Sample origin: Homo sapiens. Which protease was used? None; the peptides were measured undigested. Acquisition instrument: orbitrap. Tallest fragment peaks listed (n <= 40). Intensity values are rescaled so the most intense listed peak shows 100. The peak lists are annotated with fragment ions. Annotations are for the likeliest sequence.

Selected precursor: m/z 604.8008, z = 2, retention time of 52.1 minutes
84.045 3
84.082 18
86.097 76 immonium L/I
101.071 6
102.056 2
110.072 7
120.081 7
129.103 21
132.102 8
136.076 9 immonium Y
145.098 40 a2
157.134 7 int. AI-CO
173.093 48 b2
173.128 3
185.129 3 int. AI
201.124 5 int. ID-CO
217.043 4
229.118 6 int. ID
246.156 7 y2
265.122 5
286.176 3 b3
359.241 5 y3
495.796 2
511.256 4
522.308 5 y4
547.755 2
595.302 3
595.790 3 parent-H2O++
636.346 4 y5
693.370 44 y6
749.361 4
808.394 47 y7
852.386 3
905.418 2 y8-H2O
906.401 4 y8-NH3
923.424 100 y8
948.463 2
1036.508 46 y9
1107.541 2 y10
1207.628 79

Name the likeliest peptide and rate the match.
TAIDDGNYIRA
Certainty: 0.99
Other candidates: -

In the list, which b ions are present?
b2 and b3.

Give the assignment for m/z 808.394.
The peak at m/z 808.394 is the ion y7, which here means the last 7 residues (DGNYIRA), charge 1+.

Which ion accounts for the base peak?
m/z 923.424 is assigned as y8, that is, the last 8 residues (DDGNYIRA), charge 1+.